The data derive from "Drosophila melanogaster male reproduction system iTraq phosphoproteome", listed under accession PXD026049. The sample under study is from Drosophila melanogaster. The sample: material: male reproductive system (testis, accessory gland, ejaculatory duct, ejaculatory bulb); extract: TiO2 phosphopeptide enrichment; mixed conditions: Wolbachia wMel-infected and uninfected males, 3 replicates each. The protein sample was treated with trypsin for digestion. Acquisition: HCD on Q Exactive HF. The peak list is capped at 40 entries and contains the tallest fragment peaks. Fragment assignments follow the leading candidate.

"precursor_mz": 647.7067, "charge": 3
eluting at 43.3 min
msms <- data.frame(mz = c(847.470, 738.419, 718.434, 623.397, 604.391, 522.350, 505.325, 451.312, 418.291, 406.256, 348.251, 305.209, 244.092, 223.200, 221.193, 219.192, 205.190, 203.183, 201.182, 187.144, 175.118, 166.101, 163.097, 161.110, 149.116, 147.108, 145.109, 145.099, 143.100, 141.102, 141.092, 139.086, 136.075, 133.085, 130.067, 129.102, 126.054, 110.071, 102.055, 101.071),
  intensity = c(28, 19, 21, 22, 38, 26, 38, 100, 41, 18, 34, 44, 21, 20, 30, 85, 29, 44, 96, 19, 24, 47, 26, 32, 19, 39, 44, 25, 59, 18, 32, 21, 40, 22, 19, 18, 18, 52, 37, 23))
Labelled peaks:
| m/z | ion |
|---|---|
| 451.31 | y1+ |
| 522.35 | y2+ |
| 623.40 | y3+ |
| 738.42 | y4+ |
| 406.26 | b1+ |
| 505.33 | b2+ |
| 604.39 | b3+ |
| 718.43 | b4+ |
| 847.47 | b5+ |
| 102.06 | imm. E |
| 305.21 | whole tag |
Best hit: (+304.21)-TVVNEAATLDTAK(+304.21)
Estimated confidence: 99%
Alternatives: none close
Chemical formula: C70[13C]14H145N21[15N]2O28
Precursor error: -2.9 ppm
Explained intensity: 28%
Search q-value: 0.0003
Organism: Drosophila melanogaster
Observed mass: 1940.098 Da